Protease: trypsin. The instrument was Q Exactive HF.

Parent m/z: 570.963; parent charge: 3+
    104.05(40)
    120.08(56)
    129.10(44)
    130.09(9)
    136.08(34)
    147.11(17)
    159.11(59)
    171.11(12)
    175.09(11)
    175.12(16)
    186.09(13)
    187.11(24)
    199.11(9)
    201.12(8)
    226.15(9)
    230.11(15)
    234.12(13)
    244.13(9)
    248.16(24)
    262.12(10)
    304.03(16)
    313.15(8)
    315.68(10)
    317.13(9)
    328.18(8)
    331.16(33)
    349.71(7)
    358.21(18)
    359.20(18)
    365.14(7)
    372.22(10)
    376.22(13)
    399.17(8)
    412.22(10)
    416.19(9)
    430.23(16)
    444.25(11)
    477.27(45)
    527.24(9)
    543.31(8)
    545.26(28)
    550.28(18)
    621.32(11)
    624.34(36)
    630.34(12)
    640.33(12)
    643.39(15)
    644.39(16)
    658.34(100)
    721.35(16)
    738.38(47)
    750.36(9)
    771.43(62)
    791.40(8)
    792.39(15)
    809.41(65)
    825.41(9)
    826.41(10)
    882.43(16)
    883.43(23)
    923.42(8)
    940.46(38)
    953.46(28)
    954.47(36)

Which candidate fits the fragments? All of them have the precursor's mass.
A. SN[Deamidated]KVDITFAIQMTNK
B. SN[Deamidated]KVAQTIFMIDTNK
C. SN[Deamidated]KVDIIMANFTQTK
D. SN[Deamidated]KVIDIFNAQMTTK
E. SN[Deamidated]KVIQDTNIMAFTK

The answer is SN[Deamidated]KVDIIMANFTQTK, option C. b and y ions matched: 5 for A, 4 for B, 13 for C, 8 for D and 5 for E.

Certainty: very likely, 95%
Ions assigned: 658.34 -> b6, 809.41 -> y7, 771.43 -> b7, 120.08 -> immonium F, 738.38 -> y6, 477.27 -> y4, 129.10 -> y1-H2O, 104.05 -> immonium M, 940.46 -> y8, 624.34 -> y5, 331.16 -> b3, 545.26 -> b5, 248.16 -> y2, 358.21 -> y3-H2O, 359.20 -> y3-NH3, 147.11 -> y1, 721.35 -> y6-NH3, 430.23 -> b4, 230.11 -> int TQ, 792.39 -> y7-NH3, 186.09 -> int AN, 234.12 -> int NF-CO, 376.22 -> y3, 640.33 -> b6-H2O, 630.34 -> a6, 262.12 -> int NF, 412.22 -> b4-H2O, 130.09 -> y1-NH3, 317.13 -> int MAN, 244.13 -> int N[Deamidated]K, 923.42 -> y8-NH3, 328.18 -> int VDI, 791.40 -> y7-H2O, 313.15 -> b3-H2O